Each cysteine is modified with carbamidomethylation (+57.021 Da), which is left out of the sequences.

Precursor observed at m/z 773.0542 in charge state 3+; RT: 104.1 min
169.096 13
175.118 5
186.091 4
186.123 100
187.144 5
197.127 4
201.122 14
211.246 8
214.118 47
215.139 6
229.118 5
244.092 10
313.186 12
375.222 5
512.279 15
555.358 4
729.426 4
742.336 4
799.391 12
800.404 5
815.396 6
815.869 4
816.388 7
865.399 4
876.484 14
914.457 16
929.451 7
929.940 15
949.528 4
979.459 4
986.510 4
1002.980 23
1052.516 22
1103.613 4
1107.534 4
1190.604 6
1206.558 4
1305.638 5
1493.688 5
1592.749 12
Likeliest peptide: NVVFGIRPEDIYDSAEHLDK
Certainty: 0.90
Modifications: none
Molecular formula: C103H157N27O34
Calculated mass: 2316.1386 Da
Precursor error: +0.9 ppm
Matched intensity: 62%
Bond coverage: 6 of 19
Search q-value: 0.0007
Order not shown by the fragments: N1-V2, G5-D13, S14-E16, L18-K20
Annotated peaks: 186.123 a2, 214.118 b2, 1002.980 y17++, 1052.516 y18++, 512.279 y4, 929.940 y16++ isotope, 201.122 int(DI-CO), 313.186 b3, 799.391 y7, 929.451 y16++, 800.404 y7 isotope, 375.222 y3, 229.118 int(DI)

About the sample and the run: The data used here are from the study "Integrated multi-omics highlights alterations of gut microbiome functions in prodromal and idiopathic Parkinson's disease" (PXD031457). Recorded for this sample: organism: human gut metagenome; material: feces. Cleaved with trypsin. Measurements were performed with Q Exactive HF as the instrument.